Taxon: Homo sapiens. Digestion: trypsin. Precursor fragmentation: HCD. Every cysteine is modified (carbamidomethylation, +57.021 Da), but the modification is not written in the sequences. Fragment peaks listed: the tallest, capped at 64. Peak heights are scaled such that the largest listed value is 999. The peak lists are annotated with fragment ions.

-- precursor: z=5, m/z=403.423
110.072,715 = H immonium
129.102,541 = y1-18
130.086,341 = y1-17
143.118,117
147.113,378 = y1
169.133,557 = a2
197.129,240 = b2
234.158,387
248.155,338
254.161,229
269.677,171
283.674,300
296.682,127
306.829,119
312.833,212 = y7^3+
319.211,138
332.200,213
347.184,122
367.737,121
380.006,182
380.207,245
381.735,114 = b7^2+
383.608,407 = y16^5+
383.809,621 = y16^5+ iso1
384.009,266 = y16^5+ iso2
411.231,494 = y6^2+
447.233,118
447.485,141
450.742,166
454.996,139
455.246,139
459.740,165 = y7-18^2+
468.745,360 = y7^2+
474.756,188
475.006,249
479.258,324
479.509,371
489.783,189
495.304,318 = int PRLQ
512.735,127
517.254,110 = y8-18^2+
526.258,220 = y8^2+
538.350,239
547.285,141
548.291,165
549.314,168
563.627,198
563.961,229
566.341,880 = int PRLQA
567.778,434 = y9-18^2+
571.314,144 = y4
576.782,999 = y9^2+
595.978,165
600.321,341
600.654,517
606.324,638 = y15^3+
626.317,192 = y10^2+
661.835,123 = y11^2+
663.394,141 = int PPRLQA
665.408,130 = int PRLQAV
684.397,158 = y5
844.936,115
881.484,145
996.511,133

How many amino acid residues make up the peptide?
It has 17 residues.

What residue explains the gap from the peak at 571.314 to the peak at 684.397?
Gap of 113.083 observed, consistent with residue mass 113.084 for leucine or isoleucine (L/I).

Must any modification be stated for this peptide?
No, nothing to report.

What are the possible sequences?
VPPRLQAVTDDHIRMHK 99%